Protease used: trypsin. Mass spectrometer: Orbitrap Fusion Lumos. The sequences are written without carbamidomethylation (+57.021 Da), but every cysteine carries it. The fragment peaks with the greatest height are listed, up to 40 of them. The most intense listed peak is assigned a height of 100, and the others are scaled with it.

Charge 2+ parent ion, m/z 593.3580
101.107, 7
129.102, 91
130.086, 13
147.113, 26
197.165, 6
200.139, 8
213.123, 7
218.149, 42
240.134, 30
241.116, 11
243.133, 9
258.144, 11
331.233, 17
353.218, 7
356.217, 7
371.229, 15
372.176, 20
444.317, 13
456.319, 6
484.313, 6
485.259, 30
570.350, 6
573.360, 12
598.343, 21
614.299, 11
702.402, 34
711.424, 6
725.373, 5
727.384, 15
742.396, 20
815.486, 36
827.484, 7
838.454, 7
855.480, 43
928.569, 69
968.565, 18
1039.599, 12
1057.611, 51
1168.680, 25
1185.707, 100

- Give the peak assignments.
  147.113 = y1 +K, 218.149 = y2 +A, 331.233 = y3 +I, 444.317 = y4 +L, 573.360 = y5 +E, 702.402 = y6 +E, 815.486 = y7 +I, 928.569 = y8 +L, 1057.611 = y9 +E, 258.144 = b2 +KE, 371.229 = b3 +L, 484.313 = b4 +I, 742.396 = b6 +EE, 855.480 = b7 +L, 968.565 = b8 +I, 1039.599 = b9 +A, 129.102 = y1-H2O, 130.086 = y1-NH3, 200.139 = y2-H2O, 240.134 = b2-H2O, 241.116 = b2-NH3, 353.218 = b3-H2O, 725.373 = b6-NH3, 838.454 = b7-NH3, 101.107 = a1, 456.319 = a4, 827.484 = a7, 1185.707 = precursor, 243.133 = internal EL, 356.217 = internal ELI, 372.176 = internal IEE, 485.259 = internal ELIE

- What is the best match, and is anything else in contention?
  KELIEELIAK [very high, 99%]